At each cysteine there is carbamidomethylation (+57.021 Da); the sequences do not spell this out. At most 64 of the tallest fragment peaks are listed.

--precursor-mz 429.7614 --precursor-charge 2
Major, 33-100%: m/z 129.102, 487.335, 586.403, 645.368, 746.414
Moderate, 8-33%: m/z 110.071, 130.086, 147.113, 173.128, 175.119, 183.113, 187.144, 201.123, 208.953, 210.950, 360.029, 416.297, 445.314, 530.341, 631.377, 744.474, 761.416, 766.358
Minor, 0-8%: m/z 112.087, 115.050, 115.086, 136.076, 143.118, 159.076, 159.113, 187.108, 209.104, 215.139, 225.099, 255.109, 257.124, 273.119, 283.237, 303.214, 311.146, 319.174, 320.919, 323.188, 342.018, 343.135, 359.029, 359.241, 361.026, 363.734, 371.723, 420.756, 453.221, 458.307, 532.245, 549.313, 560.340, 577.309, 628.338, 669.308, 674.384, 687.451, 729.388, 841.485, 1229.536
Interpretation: GGGTVALRK (confidence 99%)
Mass error: -0.1 ppm
Explained intensity: 28%
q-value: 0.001
Measured neutral mass: 857.508 Da
Termini: one end was not made by the enzyme
Stretches of unproven order: none
Matched peaks: 112.087 = R-NH3 immonium, 115.050 = b2, 129.102 = y1-H2O, 130.086 = y1-NH3, 147.113 = y1, 255.109 = b4-H2O, 273.119 = b4, 303.214 = y2, 363.734 = y7-H2O^2, 416.297 = y3, 420.756 = parent-H2O^2, 487.335 = y4, 586.403 = y5, 687.451 = y6, 744.474 = y7

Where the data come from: The digesting enzyme was trypsin. Acquisition instrument: Orbitrap Exploris 480.